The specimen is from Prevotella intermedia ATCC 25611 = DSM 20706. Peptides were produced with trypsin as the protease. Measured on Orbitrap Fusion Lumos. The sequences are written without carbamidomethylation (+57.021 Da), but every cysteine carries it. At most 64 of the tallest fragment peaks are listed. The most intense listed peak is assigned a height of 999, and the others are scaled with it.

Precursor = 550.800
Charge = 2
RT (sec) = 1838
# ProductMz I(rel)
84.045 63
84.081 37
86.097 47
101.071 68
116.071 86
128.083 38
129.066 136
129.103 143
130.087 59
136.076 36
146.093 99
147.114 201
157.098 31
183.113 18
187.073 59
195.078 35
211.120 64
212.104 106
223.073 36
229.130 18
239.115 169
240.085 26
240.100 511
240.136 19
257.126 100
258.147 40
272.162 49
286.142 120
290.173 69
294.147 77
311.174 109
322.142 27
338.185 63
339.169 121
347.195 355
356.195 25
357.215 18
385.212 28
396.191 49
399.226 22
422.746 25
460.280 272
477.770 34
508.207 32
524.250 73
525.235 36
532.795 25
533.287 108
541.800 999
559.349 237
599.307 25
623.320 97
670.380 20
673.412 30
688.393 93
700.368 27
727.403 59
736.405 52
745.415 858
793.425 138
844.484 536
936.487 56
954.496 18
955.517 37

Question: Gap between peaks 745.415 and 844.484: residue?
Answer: The two peaks differ by 99.069; this matches valine (V), residue mass 99.068.

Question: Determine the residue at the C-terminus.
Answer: K, that is, lysine.

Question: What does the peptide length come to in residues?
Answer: It has 10 residues.

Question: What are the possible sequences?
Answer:
1) QQVGEVLGE(me)K (90%)

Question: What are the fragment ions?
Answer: parent-H2O^2 541.800 | y7 745.415 | y8 844.484 | b2-NH3 240.100 | y3 347.195 | y4 460.280 | y5 559.349 | y1 147.114 | b2-H2O 239.115 | y1-H2O 129.103 | b8-H2O 793.425 | b3-NH3 339.169 | int VGE 286.142 | b2 257.126 | b6-H2O 623.320 | y6 688.393 | b5-H2O 524.250 | y2 290.173 | a1 101.071 | immonium E-H2O 84.045 | b3-H2O 338.185 | int GE 187.073 | y1-NH3 130.087 | y7-H2O 727.403 | b9-H2O 936.487 | b7-H2O 736.405 | y2-H2O 272.162 | b4-NH3 396.191 | immonium L/I 86.097 | y9-NH3 955.517 | immonium K-NH3 84.081 | b5-NH3 525.235 | y9-H2O^2 477.770 | int VG 157.098 | int VGEV 385.212 | y8^2 422.746 | b3 356.195 | int GEVL 399.226 | y6-H2O 670.380 | a2 229.130 | b9 954.496

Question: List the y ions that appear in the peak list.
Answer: y1, y2, y3, y4, y5, y6, y7 and y8.